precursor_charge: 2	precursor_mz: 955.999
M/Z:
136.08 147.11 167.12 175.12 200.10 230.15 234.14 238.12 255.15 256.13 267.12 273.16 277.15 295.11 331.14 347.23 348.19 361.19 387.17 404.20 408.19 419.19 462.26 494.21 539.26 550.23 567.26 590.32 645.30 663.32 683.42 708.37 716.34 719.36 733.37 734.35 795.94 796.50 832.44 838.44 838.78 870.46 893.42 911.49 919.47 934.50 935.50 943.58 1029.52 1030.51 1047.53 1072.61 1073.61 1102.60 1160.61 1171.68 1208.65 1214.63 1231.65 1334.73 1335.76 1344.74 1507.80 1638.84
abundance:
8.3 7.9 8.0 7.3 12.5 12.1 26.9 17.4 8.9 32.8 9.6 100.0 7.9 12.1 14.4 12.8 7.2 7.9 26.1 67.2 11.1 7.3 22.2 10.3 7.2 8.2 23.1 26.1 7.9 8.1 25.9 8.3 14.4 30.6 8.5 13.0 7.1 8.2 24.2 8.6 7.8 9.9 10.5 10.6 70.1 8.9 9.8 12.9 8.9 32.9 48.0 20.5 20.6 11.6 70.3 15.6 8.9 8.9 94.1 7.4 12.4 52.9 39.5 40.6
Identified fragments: 147.11 [y1 +K]; 234.14 [y2 +S]; 347.23 [y3 +L]; 462.26 [y4 +D]; 590.32 [y5 +Q]; 719.36 [y6 +E]; 832.44 [y7 +L]; 919.47 [y8 +S]; 1047.53 [y9 +Q]; 1160.61 [y10 +L]; 1231.65 [y11 +A]; 1344.74 [y12 +L]; 1507.80 [y13 +Y]; 1638.84 [y14 +M]; 273.16 [b2 +[Carbamyl]-TK]; 404.20 [b3 +M]; 567.26 [b4 +Y]; 1029.52 [y9-H2O]; 1030.51 [y9-NH3]; 1214.63 [y11-NH3]; 255.15 [b2-H2O]; 256.13 [b2-NH3]; 387.17 [b3-NH3]; 550.23 [b4-NH3]; 733.37 [b6-H2O]; 734.35 [b6-NH3]; 539.26 [a4]; 267.12 [internal MY-CO]; 277.15 [internal YL]; 295.11 [internal MY]; 348.19 [internal YLA]; 408.19 [internal MYL]; 136.08 [immonium Y]
Possible identities:
* [Carbamyl]-TKMYLALQSLEQDLSK (probable)
* TK[Carbamyl]MYLALQSLEQDLSK (outside chance)
The site of the modification is ambiguous.
Modifications: carbamylation on the N-terminus
Formula: C83H139N21O28S
Intensity explained: 73%
Bonds covered: 14 of 15
Source protein: Mediator of RNA polymerase II transcription subunit 1 (MED1, Q15648)
Location: 171-186
Species: Homo sapiens

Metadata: Organism of origin: Homo sapiens. Nuclear extracts pulled down with allele-specific DNA baits, dimethyl labelled or label-free, digested; nanoLC-MS/MS on Q Exactive. Nuclear proteome by FASP and strong anion exchange fractionation, 4 h gradient. Sample details: strain: LoVo. Digestion was done with trypsin. Spectra were acquired by HCD fragmentation.